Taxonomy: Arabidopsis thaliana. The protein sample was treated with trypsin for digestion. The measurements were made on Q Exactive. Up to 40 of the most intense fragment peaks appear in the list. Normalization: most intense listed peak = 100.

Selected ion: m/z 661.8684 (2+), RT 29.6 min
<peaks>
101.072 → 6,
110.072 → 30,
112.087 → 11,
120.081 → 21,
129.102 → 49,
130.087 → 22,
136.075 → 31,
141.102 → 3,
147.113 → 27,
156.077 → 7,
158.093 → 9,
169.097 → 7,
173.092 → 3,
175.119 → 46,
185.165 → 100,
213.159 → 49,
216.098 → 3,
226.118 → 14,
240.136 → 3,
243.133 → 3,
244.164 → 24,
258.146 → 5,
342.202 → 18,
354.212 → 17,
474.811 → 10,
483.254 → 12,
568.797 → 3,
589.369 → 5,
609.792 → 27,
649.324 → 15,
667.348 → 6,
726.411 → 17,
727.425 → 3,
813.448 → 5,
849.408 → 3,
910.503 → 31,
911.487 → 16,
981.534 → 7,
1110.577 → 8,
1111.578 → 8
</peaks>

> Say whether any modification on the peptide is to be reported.
None to report.

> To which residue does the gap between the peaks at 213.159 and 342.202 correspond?
A difference of 129.043 is observed; it matches glutamate (E), residue mass 129.043.

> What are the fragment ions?
Imm-Q at 101.072; y1-H2O at 129.102; y1-NH3 at 130.087; int AP-CO at 141.102; y1 at 147.113; int AP at 169.097; a2 at 185.165; b2 at 213.159; int PQ at 226.118; int KE-H2O at 240.136; int IE at 243.133; y2 at 244.164; int KE at 258.146; b3 at 342.202; int PQK at 354.212; int PQKE at 483.254; y6 at 726.411; y7 at 813.448; y8 at 910.503; y9 at 981.534; y10 at 1110.577; y10 isotope at 1111.578

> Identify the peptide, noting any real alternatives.
1) VIEAPSPQKEPK (99%)

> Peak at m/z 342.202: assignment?
m/z 342.202 is identified as b3, representing the first 3 residues (VIE), charge 1+.

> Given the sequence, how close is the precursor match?
The computed m/z is 661.8694; the error is therefore -1.4 ppm.

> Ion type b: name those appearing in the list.
b2 and b3.